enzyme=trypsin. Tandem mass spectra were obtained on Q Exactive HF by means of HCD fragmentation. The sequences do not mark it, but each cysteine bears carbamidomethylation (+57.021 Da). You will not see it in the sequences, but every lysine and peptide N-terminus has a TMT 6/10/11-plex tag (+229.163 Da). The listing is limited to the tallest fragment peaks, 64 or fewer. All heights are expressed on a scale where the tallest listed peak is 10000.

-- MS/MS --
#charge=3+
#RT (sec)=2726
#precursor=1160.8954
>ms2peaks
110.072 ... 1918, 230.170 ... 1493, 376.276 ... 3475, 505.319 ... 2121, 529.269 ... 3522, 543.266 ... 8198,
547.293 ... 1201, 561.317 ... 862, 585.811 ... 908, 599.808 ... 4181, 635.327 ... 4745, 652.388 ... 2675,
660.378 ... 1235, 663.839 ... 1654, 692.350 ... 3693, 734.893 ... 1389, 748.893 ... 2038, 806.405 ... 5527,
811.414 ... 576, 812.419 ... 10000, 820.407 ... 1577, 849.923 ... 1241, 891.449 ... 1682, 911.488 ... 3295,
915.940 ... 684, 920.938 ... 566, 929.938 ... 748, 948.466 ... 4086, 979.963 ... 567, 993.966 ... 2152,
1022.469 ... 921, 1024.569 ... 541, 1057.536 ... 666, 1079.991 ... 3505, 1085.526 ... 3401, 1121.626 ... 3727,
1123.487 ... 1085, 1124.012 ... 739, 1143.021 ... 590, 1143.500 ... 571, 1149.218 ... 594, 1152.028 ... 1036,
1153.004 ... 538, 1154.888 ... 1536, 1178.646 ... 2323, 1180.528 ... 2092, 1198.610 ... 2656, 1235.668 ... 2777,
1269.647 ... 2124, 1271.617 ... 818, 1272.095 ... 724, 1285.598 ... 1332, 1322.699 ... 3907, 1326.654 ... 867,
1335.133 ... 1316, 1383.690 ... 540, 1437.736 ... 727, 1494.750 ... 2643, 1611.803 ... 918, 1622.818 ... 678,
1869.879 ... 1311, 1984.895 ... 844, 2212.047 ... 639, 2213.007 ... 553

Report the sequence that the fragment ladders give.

For the precursor at m/z 1160.8954 in charge state 3+, the neutral mass is 3479.664 Da.

y ions in order from the C-terminus, measured from water plus a proton (19.018):
y1 376.276: +357.258 = K(+229.16)
y2 505.319: +129.043 = E
y3 652.388: +147.069 = F
y4 812.419: +160.031 = C(+57.02)
y5 911.488: +99.069 = V
y6 1024.569: +113.081 = L/I
y7 1121.626: +97.057 = P
y8 1178.646: +57.020 = G
y9 1235.668: +57.022 = G
y10 1322.699: +87.031 = S
y11 1437.736: +115.037 = D
y12 1494.750: +57.014 = G
y13 1622.818: +128.068 = Q
y15 1869.879: +247.061 = a mass that would fit C(+57.02) + S
y16 1984.895: +115.016 = D
Subtracting the last y ion from MH+: 1495.78 = a gap of unknown composition

Take a proton (1.007) as the start and read the b series from the N-terminus:
b ion 547.293: +546.286 = a mass that would fit M + W, after taking off the terminal +229.16
b ion 660.378: +113.085 = L/I
b ion 820.407: +160.029 = C(+57.02)
b ion 891.449: +71.042 = A
b ion 948.466: +57.017 = G
b ion 1085.526: +137.060 = H
b ion 1198.610: +113.084 = L/I
b ion 1269.647: +71.037 = A
b ion 1383.690: +114.043 = possibly N, or G + G
b ion 1611.803: +228.113 = a mass that would fit D + L/I, or E + V, or M + P

The complement of y 1984.895 lies 113.09 from b 1383.690: L/I

Reading, N- to C-terminus: {546.286}LCAGHLA{114.043}LD{247.061}QGDSGGPLVCFEK (unresolved stretches are given as masses). Each L may be isoleucine.

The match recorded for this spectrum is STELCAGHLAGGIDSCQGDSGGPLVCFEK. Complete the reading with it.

- (+229.16)-STE: calculated 546.285, observed 546.286
- GG: calculated 114.043, observed 114.043
- SC(+57.02): calculated 247.063, observed 247.061
Its calculated mass is 3479.653 Da, and the precursor gives 3479.664.

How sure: high, 99%
Peaks accounted for:
y1 +K: 376.276
y2 +E: 505.319
y3 +F: 652.388
y4 +C: 812.419
y5 +V: 911.488
y6 +L: 1024.569
y7 +P: 1121.626
y7++: 561.317
y8 +G: 1178.646
y9 +G: 1235.668
y10 +S: 1322.699
y11 +D: 1437.736
y12 +G: 1494.750
y13 +Q: 1622.818
y15 +SC: 1869.879
y16 +D: 1984.895
b3 +STE: 547.293
b4 +L: 660.378
b5 +C: 820.407
b6 +A: 891.449
b7 +G: 948.466
b8 +H: 1085.526
b8++: 543.266
b9 +L: 1198.610
b9++: 599.808
b10 +A: 1269.647
b10++: 635.327
b11++ +G: 663.839
b12 +G: 1383.690
b12++: 692.350
b13++ +I: 748.893
b14 +D: 1611.803
b14++: 806.405
b15++ +S: 849.923
b16++ +C: 929.938
b17++ +Q: 993.966
b18++ +G: 1022.469
b19++ +D: 1079.991
b21++ +SG: 1152.028
b22++ +G: 1180.528
b24++ +PL: 1285.598
b25++ +V: 1335.133
b16-H2O++: 920.938
b21-H2O++: 1143.021
b21-NH3++: 1143.500
a8: 1057.536
parent-H2O+++: 1154.888
immonium H: 110.072
whole tag: 230.170